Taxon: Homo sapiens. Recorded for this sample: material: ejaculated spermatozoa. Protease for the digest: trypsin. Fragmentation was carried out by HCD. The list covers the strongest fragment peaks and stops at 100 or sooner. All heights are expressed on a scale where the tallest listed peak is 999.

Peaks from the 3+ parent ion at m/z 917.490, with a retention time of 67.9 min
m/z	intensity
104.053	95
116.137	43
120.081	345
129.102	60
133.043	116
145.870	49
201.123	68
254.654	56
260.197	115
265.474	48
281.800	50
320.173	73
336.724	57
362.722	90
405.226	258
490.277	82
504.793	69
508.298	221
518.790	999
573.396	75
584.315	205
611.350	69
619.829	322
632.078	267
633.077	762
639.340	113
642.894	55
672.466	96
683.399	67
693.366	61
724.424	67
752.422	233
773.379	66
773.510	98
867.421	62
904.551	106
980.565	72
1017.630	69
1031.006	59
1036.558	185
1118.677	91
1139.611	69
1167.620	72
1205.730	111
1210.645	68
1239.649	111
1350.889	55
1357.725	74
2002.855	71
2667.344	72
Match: RTLHMIGLGGMAFC(+57.02)STLMTVSLLLK (confidence 0.99)
Molecular formula: C121H208N32O32S4
Theoretical neutral mass: 2749.4515 Da
Explained intensity: 68%
Observed mass: 2749.448 Da
What each peak is:
104.053 → Imm-M
120.081 → Imm-F
129.102 → y1-H2O
133.043 → Imm-C(cam)
201.123 → int(TV)
254.654 → b4 2+
260.197 → y2
320.173 → b5 2+
405.226 → b7 2+
490.277 → b9 2+
508.298 → b4
518.790 → b10 2+
573.396 → y5
584.315 → b11 2+
619.829 → b12 2+
639.340 → b5
672.466 → y6
693.366 → b13 2+
724.424 → a6
752.422 → b6
773.379 → b14 2+
773.510 → y7
867.421 → b16 2+
904.551 → y8
1017.630 → y9
1031.006 → b19-H2O 2+
1036.558 → b10
1118.677 → y10
1139.611 → a11
1167.620 → b11
1205.730 → y11